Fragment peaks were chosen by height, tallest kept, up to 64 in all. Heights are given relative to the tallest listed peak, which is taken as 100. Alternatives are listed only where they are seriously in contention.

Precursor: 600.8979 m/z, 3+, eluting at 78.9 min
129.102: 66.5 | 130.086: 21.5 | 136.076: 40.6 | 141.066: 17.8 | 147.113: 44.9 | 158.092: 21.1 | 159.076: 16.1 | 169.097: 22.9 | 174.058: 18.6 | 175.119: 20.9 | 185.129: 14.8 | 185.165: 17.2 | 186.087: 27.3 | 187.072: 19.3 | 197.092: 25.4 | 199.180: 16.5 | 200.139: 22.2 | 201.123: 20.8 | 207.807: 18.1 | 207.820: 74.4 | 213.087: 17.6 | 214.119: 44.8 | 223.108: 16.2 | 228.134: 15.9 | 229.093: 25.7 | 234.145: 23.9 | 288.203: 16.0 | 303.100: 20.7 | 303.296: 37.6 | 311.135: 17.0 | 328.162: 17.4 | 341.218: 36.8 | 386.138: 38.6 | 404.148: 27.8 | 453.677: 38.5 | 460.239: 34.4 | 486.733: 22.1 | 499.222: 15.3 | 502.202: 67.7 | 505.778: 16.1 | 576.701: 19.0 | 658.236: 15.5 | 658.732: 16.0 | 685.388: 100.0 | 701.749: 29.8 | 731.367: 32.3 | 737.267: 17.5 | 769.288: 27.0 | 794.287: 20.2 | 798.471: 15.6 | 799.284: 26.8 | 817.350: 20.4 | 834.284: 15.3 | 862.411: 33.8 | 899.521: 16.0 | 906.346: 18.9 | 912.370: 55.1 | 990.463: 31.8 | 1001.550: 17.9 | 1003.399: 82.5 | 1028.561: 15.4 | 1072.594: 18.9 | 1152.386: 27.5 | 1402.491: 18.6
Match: VNNASYC(mmts)PHC(mmts)GEEASK - high
Chemical formula: C71H109N21O26S4 | Monoisotopic mass: 1799.6735 Da | Backbone bonds with an ion: 10 of 15 | Protein: Histone-lysine N-methyltransferase EHMT1 (Ehmt1, Q5DW34) | Location: 621-636 | Observed mass: 1799.672 Da
Annotation: 129.102 [y1-H2O] | 130.086 [y1-NH3] | 136.076 [Imm-Y] | 147.113 [y1] | 197.092 [b2-NH3] | 214.119 [b2] | 234.145 [y2] | 311.135 [b3-NH3] | 328.162 [b3] | 453.677 [y8++] | 502.202 [y9++] | 576.701 [y10++] | 658.236 [y11++] | 658.732 [y11++ 13C] | 701.749 [y12++] | 737.267 [y13++] | 769.288 [y7] | 794.287 [y14++] | 906.346 [y8] | 1003.399 [y9] | 1152.386 [y10] | 1402.491 [y12]

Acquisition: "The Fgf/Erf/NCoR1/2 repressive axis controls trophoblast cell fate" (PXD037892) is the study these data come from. Derived from Mus musculus. Conditions of this sample: strain: TSGFP trophoblast stem cell line; material: trophoblast stem cells; genotype: Tbl1x-3xFlag overexpression; treatment: PD0325901; dose: 3 µM; extract: anti-FLAG co-immunoprecipitation of nuclear extract, on-bead digest; method: Q Exactive HF. The enzyme used for digestion was trypsin. The experiment used HCD for fragmentation.